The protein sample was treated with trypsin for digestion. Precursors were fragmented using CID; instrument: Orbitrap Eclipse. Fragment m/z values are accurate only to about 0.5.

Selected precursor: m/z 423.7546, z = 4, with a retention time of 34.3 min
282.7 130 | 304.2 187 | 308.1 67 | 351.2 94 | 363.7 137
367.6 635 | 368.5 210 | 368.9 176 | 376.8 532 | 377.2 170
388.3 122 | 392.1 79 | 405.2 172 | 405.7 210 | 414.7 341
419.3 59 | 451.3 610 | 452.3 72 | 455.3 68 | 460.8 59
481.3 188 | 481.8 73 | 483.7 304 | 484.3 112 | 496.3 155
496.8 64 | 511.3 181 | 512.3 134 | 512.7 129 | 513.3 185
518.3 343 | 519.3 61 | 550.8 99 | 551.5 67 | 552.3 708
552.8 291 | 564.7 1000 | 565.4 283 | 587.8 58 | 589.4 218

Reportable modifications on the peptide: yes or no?
Yes - a TMTpro tag on the N-terminus and a TMTpro tag on K10.

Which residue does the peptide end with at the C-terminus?
K (lysine).

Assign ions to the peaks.
- y1 +K[+304.2071], 451.3
- y5++, 455.3
- y6++ +G, 483.7
- y7++ +H, 552.3
- y8++ +A, 587.8
- b1 +[+304.2071]-N, 419.3
- b2 +V, 518.3
- b3 +A, 589.4
- b6++ +HGH, 460.8
- b7++ +A, 496.3
- b9+++ +HI, 414.7
- b8++ or y2, 564.7
- y1 iso1, 452.3
- b2 iso1, 519.3

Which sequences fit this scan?
[+304.2071]-NVAHGHAHIK[+304.2071]
Estimated probability: 0.99
Next best: none close

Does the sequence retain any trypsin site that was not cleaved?
None present.

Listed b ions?
b1, b2, b3, b6, b7 and b9.

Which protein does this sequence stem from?
Small ribosomal subunit protein uS11 (rpsK, A0A291QDQ8), residues 20 to 29.

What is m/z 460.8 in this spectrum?
The m/z 460.8 peak is b6++, meaning the first 6 residues (NVAHGH), charge 2+.